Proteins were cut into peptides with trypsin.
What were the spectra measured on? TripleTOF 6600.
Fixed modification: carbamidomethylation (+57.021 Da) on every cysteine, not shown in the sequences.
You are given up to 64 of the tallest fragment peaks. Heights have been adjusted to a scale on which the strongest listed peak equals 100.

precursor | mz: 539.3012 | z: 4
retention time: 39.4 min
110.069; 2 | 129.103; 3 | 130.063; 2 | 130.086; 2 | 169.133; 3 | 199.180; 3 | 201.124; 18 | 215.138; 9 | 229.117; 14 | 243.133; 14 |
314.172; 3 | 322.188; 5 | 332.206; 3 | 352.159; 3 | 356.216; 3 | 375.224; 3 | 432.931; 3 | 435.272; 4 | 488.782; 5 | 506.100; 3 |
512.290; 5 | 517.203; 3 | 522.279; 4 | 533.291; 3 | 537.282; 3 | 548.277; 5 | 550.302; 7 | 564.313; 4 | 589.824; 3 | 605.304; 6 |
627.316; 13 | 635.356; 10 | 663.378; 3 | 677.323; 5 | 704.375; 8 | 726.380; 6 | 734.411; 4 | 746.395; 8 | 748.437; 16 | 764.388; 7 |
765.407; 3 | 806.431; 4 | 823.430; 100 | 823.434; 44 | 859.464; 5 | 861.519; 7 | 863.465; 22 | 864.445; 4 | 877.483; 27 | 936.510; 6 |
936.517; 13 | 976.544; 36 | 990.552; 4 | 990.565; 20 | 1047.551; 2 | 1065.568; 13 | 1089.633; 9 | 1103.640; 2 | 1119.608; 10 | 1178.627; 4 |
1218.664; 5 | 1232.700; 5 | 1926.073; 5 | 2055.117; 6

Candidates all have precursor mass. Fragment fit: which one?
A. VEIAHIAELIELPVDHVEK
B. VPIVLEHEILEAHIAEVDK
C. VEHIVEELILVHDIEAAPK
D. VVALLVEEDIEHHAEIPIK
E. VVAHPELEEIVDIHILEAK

(A)

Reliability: secure
Annotated peaks: y3 (375.22); y4 (512.29); y5 (627.32); y6 (726.38); y7 (823.43); y8 (936.52); y9 (1065.57); y9^2 (533.29); y10 (1178.63); y10^2 (589.82); y13^2 (746.40); y17 (1926.07); y18 (2055.12); b2 (229.12); b5 (550.30); b6 (663.38); b7 (734.41); b8 (863.47); b9 (976.54); b9^2 (488.78); b10 (1089.63); b11 (1218.66); y1-H2O (129.10); y1-NH3 (130.09); y9-H2O (1047.55); a2 (201.12); internal-EI-CO (215.14); internal-EI (243.13); internal-EIA (314.17); internal-IAH (322.19); internal-ELI (356.22); internal-IAHI (435.27); internal-PVDHVE (677.32); imm. H (110.07)